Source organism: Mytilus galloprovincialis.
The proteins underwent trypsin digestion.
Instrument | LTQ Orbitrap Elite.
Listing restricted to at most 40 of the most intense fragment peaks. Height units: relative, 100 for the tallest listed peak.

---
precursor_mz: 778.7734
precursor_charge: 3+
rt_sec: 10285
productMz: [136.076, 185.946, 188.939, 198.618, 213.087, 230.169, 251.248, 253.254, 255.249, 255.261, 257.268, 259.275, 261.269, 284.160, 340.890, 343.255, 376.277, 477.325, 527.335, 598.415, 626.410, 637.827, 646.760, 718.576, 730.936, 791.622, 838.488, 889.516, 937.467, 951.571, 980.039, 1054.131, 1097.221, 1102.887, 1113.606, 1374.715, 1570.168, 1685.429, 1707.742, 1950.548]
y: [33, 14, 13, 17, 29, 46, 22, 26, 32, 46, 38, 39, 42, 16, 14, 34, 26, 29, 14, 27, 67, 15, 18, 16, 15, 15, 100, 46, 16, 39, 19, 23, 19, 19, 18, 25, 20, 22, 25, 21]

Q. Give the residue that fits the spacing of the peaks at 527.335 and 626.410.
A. Peak-to-peak difference 99.075; matches valine (V), residue mass 99.068.

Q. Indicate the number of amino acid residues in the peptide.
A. Number of residues: 17.

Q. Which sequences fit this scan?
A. (tmt)-LPSVPDIVMTYPESVTK(tmt) [almost certain, 99%]

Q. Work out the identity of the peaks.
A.
- immonium Y, 136.076
- cleaved tag, 230.169
- int(PSV), 284.160
- b1, 343.255
- y1, 376.277
- y2, 477.325
- b3, 527.335
- a4, 598.415
- b4, 626.410
- b6, 838.488
- y6, 889.516
- b7, 951.571

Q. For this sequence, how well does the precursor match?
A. Error +1.1 ppm vs. calculated m/z 778.7725.

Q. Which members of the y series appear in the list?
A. y1, y2 and y6.

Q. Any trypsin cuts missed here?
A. Count: 0.